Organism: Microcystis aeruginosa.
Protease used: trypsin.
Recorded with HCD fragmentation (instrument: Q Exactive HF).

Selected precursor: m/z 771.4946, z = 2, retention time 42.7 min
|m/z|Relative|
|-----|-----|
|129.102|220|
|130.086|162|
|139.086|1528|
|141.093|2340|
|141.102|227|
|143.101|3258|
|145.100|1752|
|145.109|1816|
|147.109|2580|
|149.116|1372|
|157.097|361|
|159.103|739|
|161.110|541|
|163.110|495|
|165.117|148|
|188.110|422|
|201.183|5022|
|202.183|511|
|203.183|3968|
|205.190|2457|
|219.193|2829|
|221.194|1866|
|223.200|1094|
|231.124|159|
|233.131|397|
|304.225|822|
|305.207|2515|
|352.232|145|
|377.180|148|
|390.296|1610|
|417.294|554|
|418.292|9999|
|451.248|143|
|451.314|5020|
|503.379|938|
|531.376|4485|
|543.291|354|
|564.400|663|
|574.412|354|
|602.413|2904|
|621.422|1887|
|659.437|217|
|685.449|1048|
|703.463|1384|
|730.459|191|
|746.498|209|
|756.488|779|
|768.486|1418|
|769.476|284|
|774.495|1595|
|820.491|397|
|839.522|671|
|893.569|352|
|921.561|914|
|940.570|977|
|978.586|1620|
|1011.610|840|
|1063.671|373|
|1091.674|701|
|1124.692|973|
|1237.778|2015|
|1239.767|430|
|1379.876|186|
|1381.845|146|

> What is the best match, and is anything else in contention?
[+304.2054]-LLATAFGIK[+304.2054]
Estimated probability: 99%

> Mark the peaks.
451.314 y1 | 564.400 y2 | 621.422 y3 | 768.486 y4 | 839.522 y5 | 940.570 y6 | 1011.610 y7 | 1124.692 y8 | 418.292 b1 | 531.376 b2 | 602.413 b3 | 703.463 b4 | 774.495 b5 | 921.561 b6 | 978.586 b7 | 1091.674 b8 | 685.449 b4-H2O | 756.488 b5-H2O | 390.296 a1 | 503.379 a2 | 574.412 a3 | 746.498 a5 | 893.569 a6 | 1063.671 a8 | 377.180 internal TAFG